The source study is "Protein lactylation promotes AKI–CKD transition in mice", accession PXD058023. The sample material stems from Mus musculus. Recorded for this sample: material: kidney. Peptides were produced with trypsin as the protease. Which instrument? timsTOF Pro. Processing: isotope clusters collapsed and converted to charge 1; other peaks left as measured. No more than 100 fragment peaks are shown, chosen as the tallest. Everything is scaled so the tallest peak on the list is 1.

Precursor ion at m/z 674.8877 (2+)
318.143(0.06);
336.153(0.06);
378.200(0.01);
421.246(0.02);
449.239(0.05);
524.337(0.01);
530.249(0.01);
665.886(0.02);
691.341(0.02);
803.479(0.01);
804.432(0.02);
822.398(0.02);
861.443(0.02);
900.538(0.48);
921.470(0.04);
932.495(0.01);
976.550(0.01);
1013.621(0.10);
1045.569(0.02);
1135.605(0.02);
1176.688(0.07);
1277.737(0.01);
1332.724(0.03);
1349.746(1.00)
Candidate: ATYLPK[hydroxyisobutyryl]LVTEK
Est. probability: 0.80
Competing matches: ATYLPKLVTEK[hydroxyisobutyryl] (0.10)
The peaks do not settle the modification site.
Source protein: Short/branched chain specific acyl-CoA dehydrogenase, mitochondrial (Acadsb, Q9DBL1); Taxon: Mus musculus
Peak identities (first sequence): 803.479 -> y(6), 900.538 -> y(7), 1013.621 -> y(8), 1176.688 -> y(9), 1277.737 -> y(10), 336.153 -> b(3), 449.239 -> b(4), 318.143 -> b(3)-H2O, 421.246 -> a(4), 665.886 -> p-H2O(2+), 378.200 -> int. TYL